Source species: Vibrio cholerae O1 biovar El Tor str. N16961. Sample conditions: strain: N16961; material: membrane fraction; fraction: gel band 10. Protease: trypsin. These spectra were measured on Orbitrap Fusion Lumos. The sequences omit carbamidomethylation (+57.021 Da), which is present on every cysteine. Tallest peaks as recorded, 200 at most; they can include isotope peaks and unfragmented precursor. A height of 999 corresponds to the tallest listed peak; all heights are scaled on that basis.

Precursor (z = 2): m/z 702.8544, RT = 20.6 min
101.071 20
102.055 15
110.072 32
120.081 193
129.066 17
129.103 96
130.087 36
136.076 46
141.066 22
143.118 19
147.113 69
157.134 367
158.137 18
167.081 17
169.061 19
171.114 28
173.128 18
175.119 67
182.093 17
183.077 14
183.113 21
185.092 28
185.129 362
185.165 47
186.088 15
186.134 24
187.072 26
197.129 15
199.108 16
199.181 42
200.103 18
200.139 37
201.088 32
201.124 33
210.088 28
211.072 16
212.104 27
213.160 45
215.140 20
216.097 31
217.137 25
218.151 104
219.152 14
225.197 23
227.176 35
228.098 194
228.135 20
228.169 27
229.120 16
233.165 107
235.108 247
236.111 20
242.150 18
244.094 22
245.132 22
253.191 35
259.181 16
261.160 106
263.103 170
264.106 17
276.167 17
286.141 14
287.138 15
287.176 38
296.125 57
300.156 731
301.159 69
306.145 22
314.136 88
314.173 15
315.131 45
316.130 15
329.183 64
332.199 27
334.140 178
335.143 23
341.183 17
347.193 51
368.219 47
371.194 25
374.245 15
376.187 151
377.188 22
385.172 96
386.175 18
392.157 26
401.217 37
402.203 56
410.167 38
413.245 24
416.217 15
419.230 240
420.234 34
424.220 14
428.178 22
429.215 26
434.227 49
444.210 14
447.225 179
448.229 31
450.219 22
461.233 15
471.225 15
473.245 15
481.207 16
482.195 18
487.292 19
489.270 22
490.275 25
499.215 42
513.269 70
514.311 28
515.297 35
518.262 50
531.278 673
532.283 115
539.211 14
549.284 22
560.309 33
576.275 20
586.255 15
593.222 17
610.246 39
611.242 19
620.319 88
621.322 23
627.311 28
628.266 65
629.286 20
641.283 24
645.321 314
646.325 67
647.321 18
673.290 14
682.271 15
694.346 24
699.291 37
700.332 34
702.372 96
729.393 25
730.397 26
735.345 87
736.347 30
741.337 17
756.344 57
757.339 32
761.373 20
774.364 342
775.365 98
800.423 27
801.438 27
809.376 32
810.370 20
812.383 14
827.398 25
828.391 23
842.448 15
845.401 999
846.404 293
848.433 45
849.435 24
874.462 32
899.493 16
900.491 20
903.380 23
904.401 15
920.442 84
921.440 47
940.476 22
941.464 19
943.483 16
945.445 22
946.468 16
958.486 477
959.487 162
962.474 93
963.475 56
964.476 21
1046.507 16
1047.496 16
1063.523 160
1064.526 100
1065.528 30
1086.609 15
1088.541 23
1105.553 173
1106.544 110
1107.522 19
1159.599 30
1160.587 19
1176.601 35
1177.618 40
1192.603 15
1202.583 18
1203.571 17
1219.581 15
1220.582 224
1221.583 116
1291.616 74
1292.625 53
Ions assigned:
147.113: y1 +K
218.151: y2 +A
347.193: y3 +E
434.227: y4 +S
531.278: y5 +P
645.321: y6 +N
774.364: y7 +E
845.401: y8 +A
958.486: y9 +L
1105.553: y10 +F
1220.582: y11 +D
1291.616: y12 +A
185.129: b2 +LA
300.156: b3 +D
447.225: b4 +F
560.309: b5 +L
129.103: y1-H2O
130.087: y1-NH3
200.139: y2-H2O
201.124: y2-NH3
329.183: y3-H2O
416.217: y4-H2O
513.269: y5-H2O
627.311: y6-H2O
827.398: y8-H2O
940.476: y9-H2O
941.464: y9-NH3
429.215: b4-H2O
157.134: a2
419.230: a4
694.346: precursor-NH3 2+
167.081: internal PS-H2O
183.077: internal AE-H2O
185.092: internal PS
187.072: internal AD
201.088: internal AE
212.104: internal NP
216.097: internal EN-CO
233.165: internal FL-CO
235.108: internal DF-CO
244.094: internal EN
261.160: internal FL
263.103: internal DF
296.125: internal PSE-H2O
314.136: internal PSE
314.173: internal LAE
315.131: internal AEN
332.199: internal FLA
334.140: internal ADF
376.187: internal DFL
385.172: internal PSEA
428.178: internal ENPS
102.055: imm E
120.081: imm F
158.137: a2 isotope
186.134: b2 isotope
219.152: y2 isotope
236.111: internal DF-CO isotope
264.106: internal DF isotope
301.159: b3 isotope
335.143: internal ADF isotope
377.188: internal DFL isotope
386.175: internal PSEA isotope
420.234: a4 isotope
448.229: b4 isotope
532.283: y5 isotope
646.325: y6 isotope
775.365: y7 isotope
846.404: y8 isotope
959.487: y9 isotope
1221.583: y11 isotope
1292.625: y12 isotope
Match: LADFLAENPSEAK (high, 99%)
Calculated monoisotopic mass: 1403.6933 Da | Precursor mass error: +0.7 ppm | Order taken from the database: none